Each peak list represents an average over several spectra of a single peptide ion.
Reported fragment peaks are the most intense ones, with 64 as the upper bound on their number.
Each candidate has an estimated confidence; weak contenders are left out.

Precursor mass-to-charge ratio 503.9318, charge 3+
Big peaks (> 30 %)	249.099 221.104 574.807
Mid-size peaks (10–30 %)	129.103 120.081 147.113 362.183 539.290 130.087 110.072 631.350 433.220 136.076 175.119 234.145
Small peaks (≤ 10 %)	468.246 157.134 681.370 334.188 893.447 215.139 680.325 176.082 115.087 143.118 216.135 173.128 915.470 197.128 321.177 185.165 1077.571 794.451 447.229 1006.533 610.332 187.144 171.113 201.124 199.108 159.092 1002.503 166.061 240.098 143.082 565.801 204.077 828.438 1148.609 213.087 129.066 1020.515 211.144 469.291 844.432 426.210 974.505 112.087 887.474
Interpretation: Q(pyro)HIAALGRPDFSSK (99%)
Modifications: cyclisation to pyroglutamate on Q1; Matched intensity: 79%; Cleavages seen: 10 of 13; Species: Escherichia coli
Peak identities: 249.099: b2; 221.104: a2; 574.807: y11^2+; 129.103: y1-H2O; 120.081: Imm-F; 147.113: y1; 362.183: b3; 539.290: y10^2+; 130.087: y1-NH3; 110.072: Imm-H; 631.350: y12^2+; 433.220: b4; 234.145: y2; 468.246: y4; 334.188: a3; 893.447: y8; 680.325: y6; 115.087: internal-AA-CO; 143.118: internal-LG-CO; 216.135: y2-H2O; 321.177: y3; 1077.571: y10; 447.229: y8^2+; 1006.533: y9; 171.113: internal-LG; 143.082: internal-AA; 565.801: y11-H2O^2+; 1148.609: y11; 213.087: internal-PD; 426.210: internal-GRPD; 112.087: Imm-R-NH3

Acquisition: The sample material stems from Escherichia coli. Frag. method: HCD.